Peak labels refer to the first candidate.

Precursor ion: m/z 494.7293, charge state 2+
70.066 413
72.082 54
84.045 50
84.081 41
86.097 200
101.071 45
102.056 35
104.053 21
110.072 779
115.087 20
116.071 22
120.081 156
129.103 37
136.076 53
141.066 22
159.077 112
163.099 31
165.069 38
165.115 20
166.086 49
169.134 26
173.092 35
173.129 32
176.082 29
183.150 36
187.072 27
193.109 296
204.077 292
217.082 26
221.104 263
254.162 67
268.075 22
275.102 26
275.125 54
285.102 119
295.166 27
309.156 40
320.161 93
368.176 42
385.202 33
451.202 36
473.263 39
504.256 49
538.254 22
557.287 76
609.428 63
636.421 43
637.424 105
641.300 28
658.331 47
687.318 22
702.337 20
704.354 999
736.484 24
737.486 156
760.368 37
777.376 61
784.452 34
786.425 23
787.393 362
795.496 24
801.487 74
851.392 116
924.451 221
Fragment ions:
166.086 → y1 +F
320.161 → y3 +PG
451.202 → y4 +M
704.354 → y6 +PR
851.392 → y7 +M(+15.99)
285.102 → b2 +HM(+15.99)
538.254 → b4 +PR
787.393 → y7-CH4SO
221.104 → b2-CH4SO
254.162 → internal-PR
385.202 → internal-PRM
70.066 → Imm-P
104.053 → Imm-M
110.072 → Imm-H
120.081 → Imm-F
Sequences that fit:
1. HM(+15.99)PRMPGF [firm]
Modifications: oxidation on M2
Formula: C43H65N13O10S2
Calculated monoisotopic mass: 987.4419 Da
Mass error: +2.2 ppm
Matched intensity: 55%
Backbone bonds with an ion: 5 of 7
Organism: Homo sapiens
Observed mass: 987.444 Da
Residues whose order the peaks leave open: P3-R4, P6-G7

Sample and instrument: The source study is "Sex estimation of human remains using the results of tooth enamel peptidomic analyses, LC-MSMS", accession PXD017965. Species sampled: Homo sapiens. Recorded for this sample: material: tooth enamel (archaeological remains). The workflow contained no protease digestion step. Instrument used: Q Exactive.